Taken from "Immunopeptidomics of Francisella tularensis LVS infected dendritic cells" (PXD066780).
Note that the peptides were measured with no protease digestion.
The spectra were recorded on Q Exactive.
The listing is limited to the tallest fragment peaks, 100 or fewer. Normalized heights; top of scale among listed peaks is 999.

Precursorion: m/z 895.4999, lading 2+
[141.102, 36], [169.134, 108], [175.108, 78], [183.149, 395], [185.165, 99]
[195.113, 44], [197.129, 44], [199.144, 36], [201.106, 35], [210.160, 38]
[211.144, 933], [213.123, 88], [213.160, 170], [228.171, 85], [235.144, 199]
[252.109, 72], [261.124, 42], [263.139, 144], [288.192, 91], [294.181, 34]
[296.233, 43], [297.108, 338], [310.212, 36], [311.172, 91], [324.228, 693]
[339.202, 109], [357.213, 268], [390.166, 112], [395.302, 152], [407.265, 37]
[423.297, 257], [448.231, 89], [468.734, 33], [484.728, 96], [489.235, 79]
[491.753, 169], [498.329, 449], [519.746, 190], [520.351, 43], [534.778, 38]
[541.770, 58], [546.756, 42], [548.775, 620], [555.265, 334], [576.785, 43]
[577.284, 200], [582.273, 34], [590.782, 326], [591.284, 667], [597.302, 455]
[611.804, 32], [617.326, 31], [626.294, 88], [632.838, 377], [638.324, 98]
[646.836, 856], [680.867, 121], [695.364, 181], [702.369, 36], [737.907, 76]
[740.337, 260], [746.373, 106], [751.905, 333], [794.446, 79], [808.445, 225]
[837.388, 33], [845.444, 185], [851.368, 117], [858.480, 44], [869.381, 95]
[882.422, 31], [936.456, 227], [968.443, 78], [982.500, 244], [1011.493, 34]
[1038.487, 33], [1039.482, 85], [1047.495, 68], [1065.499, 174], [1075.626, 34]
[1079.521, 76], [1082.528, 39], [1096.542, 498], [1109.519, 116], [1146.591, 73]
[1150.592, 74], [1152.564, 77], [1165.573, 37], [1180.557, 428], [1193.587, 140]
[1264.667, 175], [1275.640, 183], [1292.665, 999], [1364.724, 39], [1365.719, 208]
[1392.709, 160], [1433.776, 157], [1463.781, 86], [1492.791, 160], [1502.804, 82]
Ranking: {"KVEPYEVHNPVPLIVG": "almost certain"}
Error: +4.4 ppm
Matched intensity: 60%
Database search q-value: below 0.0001
Precursor neutral mass: 1788.985 Da
Residues the ladder does not order: K1-V2, P4-Y5, V15-G16
Identified fragments: 169.134 -> internal PV-CO | 175.108 -> y2 | 185.165 -> internal IV-CO | 197.129 -> internal PV | 210.160 -> b2-H2O | 211.144 -> b2-NH3 | 213.160 -> internal IV | 228.171 -> b2 | 252.109 -> internal HN | 261.124 -> internal PY | 288.192 -> y3 | 294.181 -> internal PVP | 310.212 -> internal VPL | 311.172 -> internal NPV | 324.228 -> internal PLI | 339.202 -> b3-H2O | 357.213 -> b3 | 390.166 -> internal EPY | 407.265 -> internal PVPL | 423.297 -> internal VPLI | 448.231 -> internal VHNP | 489.235 -> internal VEPY | 491.753 -> b8^2+ | 498.329 -> y5 | 520.351 -> internal PVPLI | 548.775 -> b9^2+ | 597.302 -> b10^2+ | 617.326 -> b5 | 626.294 -> internal PYEVH | 638.324 -> b11-NH3^2+ | 646.836 -> b11^2+ | 695.364 -> b12^2+ | 740.337 -> internal PYEVHN | 746.373 -> b6 | 751.905 -> b13^2+ | 808.445 -> b14^2+ | 845.444 -> b7 | 982.500 -> b8 | 1079.521 -> b9-NH3 | 1096.542 -> b9 | 1193.587 -> b10 | 1264.667 -> a11 | 1275.640 -> b11-NH3 | 1292.665 -> b11 | 1433.776 -> y13 | 1502.804 -> b13